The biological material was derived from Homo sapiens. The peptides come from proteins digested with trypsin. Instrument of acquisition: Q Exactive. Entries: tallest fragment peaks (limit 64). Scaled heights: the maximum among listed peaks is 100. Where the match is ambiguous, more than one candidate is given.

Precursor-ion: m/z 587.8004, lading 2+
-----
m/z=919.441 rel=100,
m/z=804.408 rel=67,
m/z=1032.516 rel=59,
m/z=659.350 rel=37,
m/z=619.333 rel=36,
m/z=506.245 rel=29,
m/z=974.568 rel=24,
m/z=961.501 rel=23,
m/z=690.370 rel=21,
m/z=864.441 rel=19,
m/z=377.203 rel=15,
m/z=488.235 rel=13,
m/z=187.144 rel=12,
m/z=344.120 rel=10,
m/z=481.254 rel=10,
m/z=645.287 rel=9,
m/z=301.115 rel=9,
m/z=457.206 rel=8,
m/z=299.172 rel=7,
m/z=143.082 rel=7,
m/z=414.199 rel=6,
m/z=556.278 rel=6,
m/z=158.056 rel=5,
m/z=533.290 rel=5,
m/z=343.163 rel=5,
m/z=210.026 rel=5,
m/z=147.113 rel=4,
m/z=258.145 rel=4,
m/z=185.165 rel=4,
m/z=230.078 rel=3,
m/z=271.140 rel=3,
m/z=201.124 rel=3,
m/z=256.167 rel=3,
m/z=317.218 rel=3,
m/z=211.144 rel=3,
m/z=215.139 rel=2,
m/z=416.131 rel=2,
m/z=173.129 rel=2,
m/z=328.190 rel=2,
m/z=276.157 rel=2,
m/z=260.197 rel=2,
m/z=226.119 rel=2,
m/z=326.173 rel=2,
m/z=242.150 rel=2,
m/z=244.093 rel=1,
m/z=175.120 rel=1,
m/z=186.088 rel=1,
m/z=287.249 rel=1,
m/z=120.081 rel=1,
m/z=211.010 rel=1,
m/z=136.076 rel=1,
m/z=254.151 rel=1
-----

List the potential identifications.
1. (+43.01)-VLDNAIETEK: 90%

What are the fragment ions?
  919.44 y8
  804.41 y7
  1032.52 y9
  619.33 y5
  506.25 y4
  690.37 y6
  377.20 y3
  488.24 y4-H2O
  301.12 internal DNA
  299.17 internal NAI
  143.08 b1
  414.20 internal LDNA
  556.28 b5
  343.16 internal LDN
  147.11 y1
  258.15 y2-H2O
  230.08 internal DN
  256.17 b2
  276.16 y2
  186.09 internal NA

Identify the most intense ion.
Peak m/z 919.441 -> y8: the last 8 residues (DNAIETEK), charge 1+.

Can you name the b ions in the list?
b1, b2 and b5.

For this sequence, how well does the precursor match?
The computed m/z is 587.8011; the error is therefore -1.3 ppm.